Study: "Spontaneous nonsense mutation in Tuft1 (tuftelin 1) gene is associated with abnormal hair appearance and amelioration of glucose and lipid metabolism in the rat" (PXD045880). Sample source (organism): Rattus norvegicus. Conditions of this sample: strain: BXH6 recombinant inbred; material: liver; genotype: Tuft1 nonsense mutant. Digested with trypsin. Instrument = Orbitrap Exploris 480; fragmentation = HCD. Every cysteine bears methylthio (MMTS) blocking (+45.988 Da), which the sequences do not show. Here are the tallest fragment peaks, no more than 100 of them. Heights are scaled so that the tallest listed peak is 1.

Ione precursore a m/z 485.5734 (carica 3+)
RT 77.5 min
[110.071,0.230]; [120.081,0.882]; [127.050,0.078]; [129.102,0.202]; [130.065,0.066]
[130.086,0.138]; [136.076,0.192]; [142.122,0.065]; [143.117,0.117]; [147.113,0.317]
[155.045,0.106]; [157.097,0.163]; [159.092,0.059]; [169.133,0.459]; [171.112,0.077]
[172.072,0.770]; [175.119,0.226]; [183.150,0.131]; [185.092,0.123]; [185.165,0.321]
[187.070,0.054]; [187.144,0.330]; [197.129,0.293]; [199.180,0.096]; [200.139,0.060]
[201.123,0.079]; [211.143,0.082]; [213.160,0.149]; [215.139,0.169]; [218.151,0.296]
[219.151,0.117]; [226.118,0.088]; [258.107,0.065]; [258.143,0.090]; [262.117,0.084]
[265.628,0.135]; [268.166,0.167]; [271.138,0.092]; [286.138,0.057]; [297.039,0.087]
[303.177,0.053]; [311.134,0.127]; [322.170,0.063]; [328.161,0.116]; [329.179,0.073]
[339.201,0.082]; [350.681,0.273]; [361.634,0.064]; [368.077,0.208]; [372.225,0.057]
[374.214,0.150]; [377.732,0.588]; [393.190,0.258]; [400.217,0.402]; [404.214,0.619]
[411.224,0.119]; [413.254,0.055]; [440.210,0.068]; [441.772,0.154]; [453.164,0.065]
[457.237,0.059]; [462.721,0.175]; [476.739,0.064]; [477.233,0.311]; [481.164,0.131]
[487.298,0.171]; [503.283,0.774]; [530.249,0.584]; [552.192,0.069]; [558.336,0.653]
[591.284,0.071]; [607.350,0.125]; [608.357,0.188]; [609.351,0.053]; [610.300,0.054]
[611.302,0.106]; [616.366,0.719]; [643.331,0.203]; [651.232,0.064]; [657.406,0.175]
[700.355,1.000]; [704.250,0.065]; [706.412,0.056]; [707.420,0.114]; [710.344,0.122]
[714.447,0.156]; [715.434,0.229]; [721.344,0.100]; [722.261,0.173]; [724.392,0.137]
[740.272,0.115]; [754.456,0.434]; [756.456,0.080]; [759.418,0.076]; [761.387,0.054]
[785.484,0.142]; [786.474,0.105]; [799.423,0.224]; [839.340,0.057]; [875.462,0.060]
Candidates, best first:
#1 CM[+15.9949]ALSTAVLVGEAK: 99%
Chemical formula: C60H107N15O20S3
Mass error: +0.3 ppm
Bonds covered: 10 of 13
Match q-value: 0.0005
Protein: Methylmalonate-semialdehyde/malonate-semialdehyde dehydrogenase [acylating], mitochondrial (Aldh6a1, Q02253)
Residues: 317-330
Species: Rattus norvegicus
Measured neutral mass: 1453.698 Da
Order not fixed by the main ion series: C1-M2, S5-T6, G11-E12
Assigned peaks:
503.28	y5
616.37	y6
404.21	y4
147.11	y1
218.15	y2
715.43	y7
368.08	b3
129.10	y1-H2O
722.26	b7-H2O
130.09	y1-NH3
481.16	b4
740.27	b7
786.47	y8
297.04	b2
201.12	y2-NH3
329.18	y3-H2O
453.16	a4
258.11	internal-GEA
651.23	b6-H2O
200.14	y2-H2O
839.34	b8
286.14	internal-VGE